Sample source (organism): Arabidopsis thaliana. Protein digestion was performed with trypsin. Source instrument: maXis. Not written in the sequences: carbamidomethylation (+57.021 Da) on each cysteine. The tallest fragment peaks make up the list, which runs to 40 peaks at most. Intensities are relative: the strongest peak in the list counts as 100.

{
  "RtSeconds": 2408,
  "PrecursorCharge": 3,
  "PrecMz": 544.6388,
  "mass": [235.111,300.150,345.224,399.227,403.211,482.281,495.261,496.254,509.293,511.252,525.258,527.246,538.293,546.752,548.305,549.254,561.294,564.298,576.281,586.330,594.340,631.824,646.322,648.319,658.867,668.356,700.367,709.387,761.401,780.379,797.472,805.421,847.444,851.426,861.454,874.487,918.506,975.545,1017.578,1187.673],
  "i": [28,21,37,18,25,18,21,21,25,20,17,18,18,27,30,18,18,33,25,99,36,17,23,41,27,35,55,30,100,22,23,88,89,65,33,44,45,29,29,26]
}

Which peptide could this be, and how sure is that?
LTTEGLVIHWHGIR, 99%

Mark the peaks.
y3 345.224 | y4 482.281 | y5 668.356 | y6 805.421 | y6²⁺ 403.211 | y7 918.506 | y8 1017.578 | y8²⁺ 509.293 | y10 1187.673 | y10²⁺ 594.340 | y11²⁺ 658.867 | y12²⁺ 709.387

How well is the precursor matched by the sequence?
With a calculated m/z of 544.6387, the error comes to +0.1 ppm.

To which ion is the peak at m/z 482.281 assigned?
m/z 482.281 is assigned as y4, that is, the last 4 residues (HGIR), charge 1+.